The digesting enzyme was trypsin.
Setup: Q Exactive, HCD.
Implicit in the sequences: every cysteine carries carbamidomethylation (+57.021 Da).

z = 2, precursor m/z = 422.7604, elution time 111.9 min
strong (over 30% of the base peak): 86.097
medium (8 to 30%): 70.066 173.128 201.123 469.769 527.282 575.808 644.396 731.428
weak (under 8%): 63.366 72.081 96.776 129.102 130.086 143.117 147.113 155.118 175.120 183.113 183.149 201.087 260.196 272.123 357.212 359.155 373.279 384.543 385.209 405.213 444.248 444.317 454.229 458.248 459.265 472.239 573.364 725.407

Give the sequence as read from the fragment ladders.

The precursor is at m/z 422.7604, its charge is 2+, and its neutral mass is 843.506 Da.

y series, read from the C-terminus, beginning at water plus a proton (19.018):
y1 147.113: +128.095 = K
y2 260.196: +113.083 = L/I
y3 373.279: +113.083 = L/I
y4 444.317: +71.038 = A
y5 573.364: +129.047 = E
y6 644.396: +71.032 = A
y7 731.428: +87.032 = S
From the last y ion to the intact peptide (MH+): 113.09 = L/I

We read the b series from the N-terminus, starting from a proton (1.007):
b2 201.123: +200.116 = a gap that could be L/I + S, or T + V
b(n) 472.239: +271.116 = a gap that could be D + R
The last b ion falls 354.26 short of MH+ minus water, which corresponds to an unresolved gap

Result: LSAEALIK, 843.507 Da (calculated). These steps cannot tell L from I.

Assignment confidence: confident
Ions assigned: 86.097 imm(L/I), 129.102 y1-H2O+, 130.086 y1-NH3+, 147.113 y1+, 173.128 a2+, 183.113 b2-H2O+, 201.087 int. AE, 201.123 b2+, 260.196 y2+, 272.123 int. AEA, 357.212 y7-H2O++, 359.155 int. SAEA, 373.279 y3+, 385.209 int. AEAL, 444.317 y4+, 454.229 b5-H2O+, 472.239 b5+, 573.364 y5+, 644.396 y6+, 731.428 y7+